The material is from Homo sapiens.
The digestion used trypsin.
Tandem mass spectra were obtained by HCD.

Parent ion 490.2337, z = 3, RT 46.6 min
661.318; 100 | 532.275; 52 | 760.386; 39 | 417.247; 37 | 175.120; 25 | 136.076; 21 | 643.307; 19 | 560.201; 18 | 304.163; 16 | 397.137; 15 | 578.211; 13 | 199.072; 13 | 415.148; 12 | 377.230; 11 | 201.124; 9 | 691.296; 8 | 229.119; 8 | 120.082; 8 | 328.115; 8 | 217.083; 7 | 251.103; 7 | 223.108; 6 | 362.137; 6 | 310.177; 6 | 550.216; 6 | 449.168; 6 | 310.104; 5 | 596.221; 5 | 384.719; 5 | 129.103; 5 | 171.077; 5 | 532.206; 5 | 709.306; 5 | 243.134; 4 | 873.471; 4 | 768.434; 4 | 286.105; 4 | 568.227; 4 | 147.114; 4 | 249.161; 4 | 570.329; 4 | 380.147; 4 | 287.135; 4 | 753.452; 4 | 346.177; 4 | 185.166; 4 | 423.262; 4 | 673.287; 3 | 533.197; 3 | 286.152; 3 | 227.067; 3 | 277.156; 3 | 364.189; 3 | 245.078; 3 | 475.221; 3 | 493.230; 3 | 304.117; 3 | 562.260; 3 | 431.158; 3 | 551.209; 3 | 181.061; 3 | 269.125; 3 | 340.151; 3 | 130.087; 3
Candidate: ESQ[+0.9840]SYLVEDLER
Chance of being right: 99%
Elemental formula: C62H97N15O26; Monoisotopic mass: 1467.6729 Da; Error: +4.3 ppm; Explained intensity: 76%; Cleavages seen: 8 of 11; Protein: Apoptosis-associated speck-like protein containing a CARD (PYCARD, Q9ULZ3); Order not fixed by the main ion series: E1-S2, Q3-Y5
Peaks accounted for:
m/z 136.076: Y immonium
m/z 175.120: y1
m/z 199.072: b2-H2O
m/z 201.124: VE-CO internal
m/z 217.083: b2
m/z 223.108: SY-CO internal
m/z 227.067: ED-H2O internal
m/z 229.119: VE internal
m/z 243.134: LE internal
m/z 245.078: ED internal
m/z 249.161: YL-CO internal
m/z 251.103: SY internal
m/z 277.156: YL internal
m/z 286.105: SQ[+0.9840]S-H2O internal
m/z 286.152: y2-H2O
m/z 287.135: y2-NH3
m/z 304.117: SQ[+0.9840]S internal
m/z 304.163: y2
m/z 328.115: b3-H2O
m/z 346.177: SYL-H2O internal
m/z 362.137: Q[+0.9840]SY-H2O internal
m/z 364.189: SYL internal
m/z 380.147: Q[+0.9840]SY internal
m/z 415.148: b4-H2O
m/z 417.247: y3
m/z 493.230: Q[+0.9840]SYL internal
m/z 532.275: y4
m/z 568.227: a5
m/z 578.211: b5-H2O
m/z 596.221: b5
m/z 643.307: y5-H2O
m/z 661.318: y5
m/z 691.296: b6-H2O
m/z 709.306: b6
m/z 760.386: y6
m/z 873.471: y7